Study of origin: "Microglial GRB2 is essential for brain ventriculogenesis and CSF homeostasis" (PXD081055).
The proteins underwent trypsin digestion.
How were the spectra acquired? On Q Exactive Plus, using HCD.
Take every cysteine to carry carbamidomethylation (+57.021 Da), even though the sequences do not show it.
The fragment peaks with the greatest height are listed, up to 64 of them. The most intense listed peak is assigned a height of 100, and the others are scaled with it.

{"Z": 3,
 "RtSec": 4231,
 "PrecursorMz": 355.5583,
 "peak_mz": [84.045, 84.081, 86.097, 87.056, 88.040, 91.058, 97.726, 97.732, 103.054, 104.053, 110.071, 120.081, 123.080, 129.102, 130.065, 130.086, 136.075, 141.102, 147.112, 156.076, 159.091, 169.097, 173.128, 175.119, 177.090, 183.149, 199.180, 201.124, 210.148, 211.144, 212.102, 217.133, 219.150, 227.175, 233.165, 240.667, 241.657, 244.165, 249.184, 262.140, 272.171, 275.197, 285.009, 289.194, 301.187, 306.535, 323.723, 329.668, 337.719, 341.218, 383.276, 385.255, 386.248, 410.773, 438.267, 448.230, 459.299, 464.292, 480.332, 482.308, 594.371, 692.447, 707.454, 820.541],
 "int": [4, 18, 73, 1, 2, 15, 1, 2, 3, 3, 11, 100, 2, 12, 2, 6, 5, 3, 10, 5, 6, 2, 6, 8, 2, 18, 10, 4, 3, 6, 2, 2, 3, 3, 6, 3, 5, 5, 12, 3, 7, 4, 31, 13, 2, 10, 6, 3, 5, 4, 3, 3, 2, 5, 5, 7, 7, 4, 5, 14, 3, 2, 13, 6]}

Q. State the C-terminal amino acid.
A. K (lysine).

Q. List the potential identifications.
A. FPLLRPPPK
Chance of being right: 0.99

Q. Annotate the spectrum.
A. y1 (147.112), y2 (244.165), y3 (341.218), y4 (438.267), y5 (594.371), y6 (707.454), y7 (820.541), y7++ (410.773), y8++ (459.299), y8+++ (306.535), y1-H2O (129.102), y1-NH3 (130.086), a2 (217.133), int. PL-CO (183.149), int. LL-CO (199.180), int. PL (211.144), int. LL (227.175), int. LLR (383.276), int. PLLR (480.332), immonium K-NH3 (84.081), immonium L/I (86.097), immonium F (120.081)